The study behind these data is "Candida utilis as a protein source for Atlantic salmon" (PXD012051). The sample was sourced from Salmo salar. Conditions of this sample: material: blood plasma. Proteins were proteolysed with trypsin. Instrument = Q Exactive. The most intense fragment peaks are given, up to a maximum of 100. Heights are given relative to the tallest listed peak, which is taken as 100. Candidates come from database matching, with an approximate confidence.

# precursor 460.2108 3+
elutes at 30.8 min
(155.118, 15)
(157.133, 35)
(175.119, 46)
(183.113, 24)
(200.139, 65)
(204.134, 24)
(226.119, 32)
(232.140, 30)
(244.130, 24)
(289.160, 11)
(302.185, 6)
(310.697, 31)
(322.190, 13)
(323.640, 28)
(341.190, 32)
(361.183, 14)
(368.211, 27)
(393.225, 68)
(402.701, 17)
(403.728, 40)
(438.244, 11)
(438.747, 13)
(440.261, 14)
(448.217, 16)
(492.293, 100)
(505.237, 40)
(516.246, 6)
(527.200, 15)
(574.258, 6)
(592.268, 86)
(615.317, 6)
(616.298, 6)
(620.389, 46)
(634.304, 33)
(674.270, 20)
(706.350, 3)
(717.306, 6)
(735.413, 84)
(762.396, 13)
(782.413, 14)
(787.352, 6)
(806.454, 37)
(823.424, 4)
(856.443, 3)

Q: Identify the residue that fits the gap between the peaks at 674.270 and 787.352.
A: Measured gap 113.082 versus residue mass 113.084: a match to leucine or isoleucine (L/I).

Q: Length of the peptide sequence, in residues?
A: Number of residues: 13.

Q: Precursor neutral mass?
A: First m/z − 1.00728, then × 3: 1377.611 Da.

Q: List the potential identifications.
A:
- SAAHC[Carbamidomethyl]FLSGSEGR (prob. 99%)

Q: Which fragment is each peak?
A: 175.119 = y1 | 232.140 = y2 | 361.183 = y3 | 448.217 = y4 | 505.237 = y5 | 527.200 = b5 | 574.258 = y6-H2O | 592.268 = y6 | 674.270 = b6 | 787.352 = b7

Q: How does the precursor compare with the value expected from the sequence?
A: The calculated m/z equals 460.2105; accordingly, the error equals +0.7 ppm.

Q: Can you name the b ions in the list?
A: b5, b6 and b7.